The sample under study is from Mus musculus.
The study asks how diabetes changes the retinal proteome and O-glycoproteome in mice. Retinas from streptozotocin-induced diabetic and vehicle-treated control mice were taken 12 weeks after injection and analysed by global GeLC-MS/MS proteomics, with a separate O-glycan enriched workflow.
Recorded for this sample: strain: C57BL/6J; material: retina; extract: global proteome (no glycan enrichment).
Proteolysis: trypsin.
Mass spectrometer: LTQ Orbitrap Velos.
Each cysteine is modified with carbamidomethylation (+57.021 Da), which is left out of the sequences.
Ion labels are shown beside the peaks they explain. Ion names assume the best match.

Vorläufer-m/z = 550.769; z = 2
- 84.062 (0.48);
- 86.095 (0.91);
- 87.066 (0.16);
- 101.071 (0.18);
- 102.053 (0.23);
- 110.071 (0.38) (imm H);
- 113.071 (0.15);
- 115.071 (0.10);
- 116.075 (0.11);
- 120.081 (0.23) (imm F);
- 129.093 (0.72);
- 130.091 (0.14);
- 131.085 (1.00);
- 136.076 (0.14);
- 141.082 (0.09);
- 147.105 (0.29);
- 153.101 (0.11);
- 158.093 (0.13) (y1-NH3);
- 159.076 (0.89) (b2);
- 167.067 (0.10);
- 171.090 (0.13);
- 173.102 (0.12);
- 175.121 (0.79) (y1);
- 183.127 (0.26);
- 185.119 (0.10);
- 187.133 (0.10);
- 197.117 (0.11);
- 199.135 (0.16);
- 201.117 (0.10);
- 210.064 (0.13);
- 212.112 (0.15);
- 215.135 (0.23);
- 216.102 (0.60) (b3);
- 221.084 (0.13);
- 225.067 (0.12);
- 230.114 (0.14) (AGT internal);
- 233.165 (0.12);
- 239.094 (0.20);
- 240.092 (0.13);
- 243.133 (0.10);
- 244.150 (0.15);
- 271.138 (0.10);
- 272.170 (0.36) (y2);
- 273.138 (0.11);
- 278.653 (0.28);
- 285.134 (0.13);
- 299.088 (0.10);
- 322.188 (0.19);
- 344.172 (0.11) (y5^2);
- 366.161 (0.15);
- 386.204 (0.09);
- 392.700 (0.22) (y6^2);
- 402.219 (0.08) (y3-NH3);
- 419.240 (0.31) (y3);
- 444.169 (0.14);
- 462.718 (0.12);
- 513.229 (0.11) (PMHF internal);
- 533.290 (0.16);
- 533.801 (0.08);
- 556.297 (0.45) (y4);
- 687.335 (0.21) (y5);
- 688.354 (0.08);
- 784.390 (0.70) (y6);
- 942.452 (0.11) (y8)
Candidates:
1. SAGTPMHFPR [firm]
Elemental formula: C48H73N15O13S | Theoretical neutral mass: 1099.5233 Da | Share of listed intensity explained: 39% | Cleavages seen: 8 of 9 | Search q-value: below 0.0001 | Protein match: Retinal guanylyl cyclase 1 (Gucy2e, P52785) | Species: Mus musculus | Observed mass: 1099.523 Da | Residues whose order the peaks leave open: S1-A2